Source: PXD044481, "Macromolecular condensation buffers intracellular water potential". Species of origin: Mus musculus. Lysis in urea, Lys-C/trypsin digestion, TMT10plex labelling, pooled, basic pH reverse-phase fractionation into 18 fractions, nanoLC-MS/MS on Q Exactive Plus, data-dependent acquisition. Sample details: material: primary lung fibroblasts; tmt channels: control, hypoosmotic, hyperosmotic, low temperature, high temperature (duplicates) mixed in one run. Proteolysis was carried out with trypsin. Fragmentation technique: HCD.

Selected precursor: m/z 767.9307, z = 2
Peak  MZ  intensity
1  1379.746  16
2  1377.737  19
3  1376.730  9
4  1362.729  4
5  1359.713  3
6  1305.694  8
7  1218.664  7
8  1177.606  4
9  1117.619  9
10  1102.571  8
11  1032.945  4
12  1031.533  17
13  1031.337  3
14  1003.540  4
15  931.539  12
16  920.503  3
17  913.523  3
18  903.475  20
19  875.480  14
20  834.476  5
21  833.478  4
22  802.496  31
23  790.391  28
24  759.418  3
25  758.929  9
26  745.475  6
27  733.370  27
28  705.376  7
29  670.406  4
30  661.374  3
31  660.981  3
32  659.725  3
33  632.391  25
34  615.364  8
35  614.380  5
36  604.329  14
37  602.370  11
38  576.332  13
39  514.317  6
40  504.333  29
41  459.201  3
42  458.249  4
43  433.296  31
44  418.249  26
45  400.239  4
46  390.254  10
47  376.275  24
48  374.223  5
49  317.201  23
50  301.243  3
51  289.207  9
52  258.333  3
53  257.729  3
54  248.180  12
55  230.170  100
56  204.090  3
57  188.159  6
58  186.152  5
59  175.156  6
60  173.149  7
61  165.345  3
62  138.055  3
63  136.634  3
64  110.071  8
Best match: (tmt)-STWEGIQAGK(tmt) - 0.99
Elemental formula: C63[13C]8H113N15[15N]2O20
Precursor mass error: -5.8 ppm
Bond coverage: 9 of 9
Species: Mus musculus
Neutral mass: 1533.847 Da
Termini: one end was not made by the enzyme
Order not shown by the fragments: none
Fragment matches:
230.17 intact tag
289.21 a1
317.20 b1
376.28 y1
390.25 a2
400.24 b2-H2O
418.25 b2
433.30 y2
504.33 y3
576.33 a3
604.33 b3
614.38 y4-H2O
615.36 y4-NH3
632.39 y4
705.38 a4
733.37 b4
745.48 y5
758.93 precursor-H2O 2+
759.42 precursor-NH3 2+
790.39 b5
802.50 y6
875.48 a6
903.48 b6
913.52 y7-H2O
931.54 y7
1003.54 a7
1031.53 b7
1102.57 b8
1117.62 y8
1218.66 y9